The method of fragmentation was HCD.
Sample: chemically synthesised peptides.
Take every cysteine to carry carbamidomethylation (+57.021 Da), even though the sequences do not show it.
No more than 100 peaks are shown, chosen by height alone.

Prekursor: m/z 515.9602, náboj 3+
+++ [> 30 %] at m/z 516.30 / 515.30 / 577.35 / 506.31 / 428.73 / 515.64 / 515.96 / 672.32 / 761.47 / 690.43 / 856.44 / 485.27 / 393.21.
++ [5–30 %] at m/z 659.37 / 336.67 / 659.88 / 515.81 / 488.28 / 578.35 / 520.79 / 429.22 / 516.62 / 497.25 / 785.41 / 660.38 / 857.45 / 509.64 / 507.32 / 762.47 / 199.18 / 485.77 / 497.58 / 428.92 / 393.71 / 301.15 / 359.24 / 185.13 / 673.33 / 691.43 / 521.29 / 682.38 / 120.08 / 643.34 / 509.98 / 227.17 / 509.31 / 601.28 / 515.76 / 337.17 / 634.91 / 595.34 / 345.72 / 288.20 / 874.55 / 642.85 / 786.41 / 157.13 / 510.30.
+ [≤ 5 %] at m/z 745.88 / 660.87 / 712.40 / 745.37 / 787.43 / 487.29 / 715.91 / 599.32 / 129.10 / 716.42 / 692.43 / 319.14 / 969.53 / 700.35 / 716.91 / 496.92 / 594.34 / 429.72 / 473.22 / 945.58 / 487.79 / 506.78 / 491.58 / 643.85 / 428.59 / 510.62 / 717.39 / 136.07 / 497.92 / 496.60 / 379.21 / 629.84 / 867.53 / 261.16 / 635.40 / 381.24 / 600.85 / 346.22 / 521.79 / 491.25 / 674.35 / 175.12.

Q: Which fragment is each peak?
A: y1 (175.12) | y2 (288.20) | y3 (359.24) | y4 (506.31) | y5 (577.35) | y6 (690.43) | y6^2 (345.72) | y7 (761.47) | y7^2 (381.24) | y8 (874.55) | y9 (945.58) | b4 (473.22) | b5^2 (301.15) | b6 (672.32) | b6^2 (336.67) | b7 (785.41) | b7^2 (393.21) | b8 (856.44) | b8^2 (428.73) | b9 (969.53) | b9^2 (485.27) | b10^2 (520.79) | b12^2 (629.84) | internal AL-CO (157.13) | internal AL (185.13) | imm F (120.08) | b6^2 isotope (337.17) | y6^2 isotope (346.22) | b7^2 isotope (393.71) | b8^2 isotope (429.22) | b8^2 2nd isotope (429.72) | b9^2 isotope (485.77) | b10^2 isotope (521.29) | b10^2 2nd isotope (521.79) | y5 isotope (578.35) | b6 isotope (673.33) | y6 isotope (691.43) | y7 isotope (762.47) | b7 isotope (786.41) | b8 isotope (857.45)

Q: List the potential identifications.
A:
1. RGCVQALALAFALR (firm, 99%)

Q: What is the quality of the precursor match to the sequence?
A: The calculated m/z equals 515.9609; accordingly, the error equals -1.4 ppm.

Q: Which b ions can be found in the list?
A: b4, b5, b6, b7, b8, b9, b10 and b12.